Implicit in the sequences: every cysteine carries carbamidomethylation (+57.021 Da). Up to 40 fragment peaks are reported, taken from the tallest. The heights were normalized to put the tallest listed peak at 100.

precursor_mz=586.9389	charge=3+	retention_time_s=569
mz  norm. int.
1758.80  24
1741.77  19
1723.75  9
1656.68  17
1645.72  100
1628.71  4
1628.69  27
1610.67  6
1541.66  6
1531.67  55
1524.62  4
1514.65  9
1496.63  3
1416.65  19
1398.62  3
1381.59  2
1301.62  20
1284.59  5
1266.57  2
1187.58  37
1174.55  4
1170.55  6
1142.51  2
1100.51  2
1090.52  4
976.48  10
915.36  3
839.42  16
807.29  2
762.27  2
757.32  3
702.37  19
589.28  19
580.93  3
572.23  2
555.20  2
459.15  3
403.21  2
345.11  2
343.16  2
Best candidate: INDDNPNHHLWNNR - 99%
PTMs: none; Elemental formula: C74H107N27O24; Calculated mass: 1757.7982 Da; Precursor error: -1.9 ppm; Bonds covered: 11 of 13; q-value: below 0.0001; Observed mass: 1757.795 Da; Order not shown by the fragments: N12-R14
Marked peaks:
403.21 → y3
589.28 → y4
702.37 → y5
839.42 → y6
976.48 → y7
1090.52 → y8
1187.58 → y9
1301.62 → y10
1416.65 → y11
1531.67 → y12
1645.72 → y13
343.16 → b3
572.23 → b5
1170.55 → y9-NH3
1284.59 → y10-NH3
1514.65 → y12-NH3
1628.69 → y13-NH3
1758.80 → precursor
345.11 → internal NDD
459.15 → internal NDDN

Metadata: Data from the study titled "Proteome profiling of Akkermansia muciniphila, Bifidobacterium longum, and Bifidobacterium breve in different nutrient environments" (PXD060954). The sample originates from Akkermansia muciniphila ATCC BAA-835. Sample details: strain: ATCC BAA-835; treatment: monoculture; medium: BHI base medium; material: cell pellet; time: 24 h. Proteins were cut into peptides with trypsin. Mass spectrometer: timsTOF Pro.